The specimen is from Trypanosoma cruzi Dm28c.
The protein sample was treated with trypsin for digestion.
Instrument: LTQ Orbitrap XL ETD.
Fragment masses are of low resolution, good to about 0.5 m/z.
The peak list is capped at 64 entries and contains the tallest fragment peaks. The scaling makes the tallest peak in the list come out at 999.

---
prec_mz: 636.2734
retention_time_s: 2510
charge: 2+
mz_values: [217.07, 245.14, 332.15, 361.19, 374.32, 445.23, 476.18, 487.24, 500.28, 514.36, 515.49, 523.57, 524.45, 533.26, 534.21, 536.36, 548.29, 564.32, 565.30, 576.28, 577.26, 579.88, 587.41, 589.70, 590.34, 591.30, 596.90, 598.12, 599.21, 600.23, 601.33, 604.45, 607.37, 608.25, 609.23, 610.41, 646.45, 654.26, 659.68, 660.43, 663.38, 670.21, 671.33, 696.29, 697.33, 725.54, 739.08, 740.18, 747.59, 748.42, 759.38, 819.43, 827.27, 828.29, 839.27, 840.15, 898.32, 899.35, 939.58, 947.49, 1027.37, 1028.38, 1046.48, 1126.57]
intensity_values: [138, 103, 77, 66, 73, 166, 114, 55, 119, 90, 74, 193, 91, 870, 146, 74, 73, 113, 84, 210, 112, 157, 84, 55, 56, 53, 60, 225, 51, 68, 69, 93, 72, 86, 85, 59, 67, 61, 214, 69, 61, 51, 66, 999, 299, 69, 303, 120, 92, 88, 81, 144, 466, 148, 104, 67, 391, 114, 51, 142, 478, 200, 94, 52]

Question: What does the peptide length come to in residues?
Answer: Residues: 11.

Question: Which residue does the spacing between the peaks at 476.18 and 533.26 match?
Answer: Between the peaks lies a gap of 57.08, matching glycine (G), for which the residue mass is 57.02.

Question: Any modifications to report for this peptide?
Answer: No, there is none to report.

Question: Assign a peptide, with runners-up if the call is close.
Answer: LMEAMYGDEGR
Estimated confidence: 0.99

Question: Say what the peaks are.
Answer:
217.07  a2
245.14  b2
361.19  y3
445.23  b4
476.18  y4
514.36  y9^2
533.26  y5
534.21  y5+i
548.29  a5
576.28  b5
579.88  y10^2
696.29  y6
697.33  y6+i
827.27  y7
828.29  y7+i
898.32  y8
899.35  y8+i
1027.37  y9
1028.38  y9+i

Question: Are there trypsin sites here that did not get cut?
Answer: Missed cleavages: none.

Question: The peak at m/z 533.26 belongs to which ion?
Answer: The ion at m/z 533.26 is y5, corresponding to the last 5 residues (GDEGR), charge 1+.